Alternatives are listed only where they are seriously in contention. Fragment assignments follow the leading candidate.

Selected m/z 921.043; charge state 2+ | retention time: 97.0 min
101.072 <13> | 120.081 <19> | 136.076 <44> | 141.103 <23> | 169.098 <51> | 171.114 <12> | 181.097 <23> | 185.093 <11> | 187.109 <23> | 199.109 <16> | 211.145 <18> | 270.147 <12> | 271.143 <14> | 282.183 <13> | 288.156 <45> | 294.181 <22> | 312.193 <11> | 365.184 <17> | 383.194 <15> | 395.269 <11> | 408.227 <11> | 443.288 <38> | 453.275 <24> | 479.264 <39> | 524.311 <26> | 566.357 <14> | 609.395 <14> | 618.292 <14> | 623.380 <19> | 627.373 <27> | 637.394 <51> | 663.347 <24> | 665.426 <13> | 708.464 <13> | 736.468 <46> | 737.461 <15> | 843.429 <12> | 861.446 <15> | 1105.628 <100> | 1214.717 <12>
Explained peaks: 141.103 a2; 169.098 b2; 171.114 internal PT-CO; 181.097 internal PT-H2O; 185.093 internal PS; 199.109 internal PT; 211.145 internal PL; 282.183 b3; 294.181 internal VPP; 312.193 internal PTI; 383.194 internal PSPT; 395.269 b4; 408.227 internal PPVN; 443.288 y4; 453.275 internal PLIE; 479.264 internal PPVNA; 524.311 b5; 566.357 internal PLIEI; 609.395 a6; 627.373 y6; 637.394 b6; 665.426 internal PLIEIV; 708.464 a7; 736.468 b7; 1105.628 y11; 1214.717 b12
Proposed peptide: APLIEIVPPVNAPSPTIL (confidence 90%)
PTMs: none
Elemental formula: C87H145N19O24
Calculated monoisotopic mass: 1840.0710 Da
Intensity explained: 69%
Bond coverage: 8 of 17
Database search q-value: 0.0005
Species: Marchantia polymorpha
Observed mass: 1840.071 Da
Termini: one end was not made by the enzyme

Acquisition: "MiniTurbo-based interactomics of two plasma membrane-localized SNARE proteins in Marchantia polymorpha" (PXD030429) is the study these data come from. The sample was prepared from Marchantia polymorpha. The peptides come from proteins digested with trypsin. Fragmentation by HCD; spectra measured on Q Exactive.